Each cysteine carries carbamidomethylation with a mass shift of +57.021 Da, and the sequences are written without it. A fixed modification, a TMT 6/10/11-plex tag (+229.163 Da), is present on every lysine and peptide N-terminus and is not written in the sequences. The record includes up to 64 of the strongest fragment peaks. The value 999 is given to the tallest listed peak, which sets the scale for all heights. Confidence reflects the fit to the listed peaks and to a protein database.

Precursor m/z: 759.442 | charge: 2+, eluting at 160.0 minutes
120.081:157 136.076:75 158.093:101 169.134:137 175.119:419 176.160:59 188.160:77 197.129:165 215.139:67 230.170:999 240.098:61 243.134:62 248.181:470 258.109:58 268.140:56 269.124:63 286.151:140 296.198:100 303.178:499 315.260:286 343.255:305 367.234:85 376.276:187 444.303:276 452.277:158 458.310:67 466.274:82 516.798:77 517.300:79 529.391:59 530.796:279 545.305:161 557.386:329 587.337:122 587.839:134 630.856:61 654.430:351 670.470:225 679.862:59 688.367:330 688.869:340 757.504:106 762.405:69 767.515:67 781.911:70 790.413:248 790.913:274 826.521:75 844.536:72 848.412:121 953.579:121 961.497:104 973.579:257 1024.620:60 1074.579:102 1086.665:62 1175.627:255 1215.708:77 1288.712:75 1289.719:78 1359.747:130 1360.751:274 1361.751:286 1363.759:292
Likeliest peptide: LTLLSSELEQR - 0.99
Chemical formula: C63[13C]4H117N16[15N]O22 | Monoisotopic mass: 1516.8664 Da | Matched intensity: 45% | Bond coverage: 10 of 10 | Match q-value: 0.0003 | Protein match: Coiled-coil domain-containing protein 92 (CCDC92, Q53HC0) | Protein positions: 141-151 | Precursor neutral mass: 1516.869 Da | Order taken from the database: none
Matched peaks: 230.170 (intact tag); 303.178 (y2); 175.119 (y1); 557.386 (b3); 343.255 (b1); 315.260 (a1); 444.303 (b2); 973.579 (b7); 1175.627 (y10); 670.470 (b4); 545.305 (y4); 286.151 (y2-NH3); 848.412 (y7); 757.504 (b5); 961.497 (y8); 1074.579 (y9); 158.093 (y1-NH3); 1215.708 (b9); 826.521 (b6-H2O); 844.536 (b6); 1086.665 (b8); 529.391 (a3)

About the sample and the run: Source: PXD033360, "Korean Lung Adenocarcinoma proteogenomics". Sample organism: Homo sapiens. Recorded for this sample: material: lung tissue; clinical group: never-smoker lung adenocarcinoma without EGFR or ALK alteration; extract: tryptic peptides, high-pH reversed-phase fraction, global proteome; fraction: 11. Protein cleavage by trypsin. MS2 spectra: HCD, acquired on Q Exactive.